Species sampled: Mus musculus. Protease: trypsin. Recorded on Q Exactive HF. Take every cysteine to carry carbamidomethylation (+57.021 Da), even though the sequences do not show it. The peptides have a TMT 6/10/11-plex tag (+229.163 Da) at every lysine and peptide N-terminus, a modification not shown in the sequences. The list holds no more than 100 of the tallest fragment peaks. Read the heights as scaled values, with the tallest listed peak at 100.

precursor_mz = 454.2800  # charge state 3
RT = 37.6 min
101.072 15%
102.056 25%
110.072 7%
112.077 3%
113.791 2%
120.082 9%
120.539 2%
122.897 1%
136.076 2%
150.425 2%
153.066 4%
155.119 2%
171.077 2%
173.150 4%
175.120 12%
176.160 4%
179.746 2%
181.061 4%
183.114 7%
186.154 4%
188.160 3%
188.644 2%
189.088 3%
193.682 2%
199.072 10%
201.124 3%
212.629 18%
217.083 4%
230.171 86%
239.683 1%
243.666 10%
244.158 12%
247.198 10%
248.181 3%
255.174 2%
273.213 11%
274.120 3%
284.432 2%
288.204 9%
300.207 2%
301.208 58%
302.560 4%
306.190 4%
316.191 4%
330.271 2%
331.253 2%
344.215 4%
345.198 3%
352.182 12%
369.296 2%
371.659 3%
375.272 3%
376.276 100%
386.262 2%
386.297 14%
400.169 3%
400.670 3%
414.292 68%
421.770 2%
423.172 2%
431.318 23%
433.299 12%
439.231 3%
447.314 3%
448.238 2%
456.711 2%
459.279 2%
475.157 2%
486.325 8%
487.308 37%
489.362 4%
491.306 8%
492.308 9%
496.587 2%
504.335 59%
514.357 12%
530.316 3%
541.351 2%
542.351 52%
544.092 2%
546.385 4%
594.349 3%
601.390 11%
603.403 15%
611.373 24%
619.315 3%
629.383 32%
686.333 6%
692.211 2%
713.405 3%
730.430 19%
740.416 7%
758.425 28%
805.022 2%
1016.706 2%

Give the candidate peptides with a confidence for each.
ALQSEVQK
Posterior probability: 99%
Alternative assignments: -

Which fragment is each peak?
| m/z | ion |
|---|---|
| 376.276 | y(1) |
| 188.644 | y(1)^2 |
| 504.335 | y(2) |
| 603.403 | y(3) |
| 301.208 | b(1) |
| 414.292 | b(2) |
| 542.351 | b(3) |
| 629.383 | b(4) |
| 758.425 | b(5) |
| 486.325 | y(2)-H2O |
| 487.308 | y(2)-NH3 |
| 244.158 | y(2)-NH3^2 |
| 611.373 | b(4)-H2O |
| 740.416 | b(5)-H2O |
| 273.213 | a(1) |
| 386.297 | a(2) |
| 514.357 | a(3) |
| 601.390 | a(4) |
| 730.430 | a(5) |
| 189.088 | internal-SE-CO |
| 199.072 | internal-SE-H2O |
| 217.083 | internal-SE |
| 101.072 | imm Q |
| 102.056 | imm E |
| 230.171 | cleaved tag |

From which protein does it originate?
Kinectin 1 (Ktn1, F8VQC7), residues 712 to 719.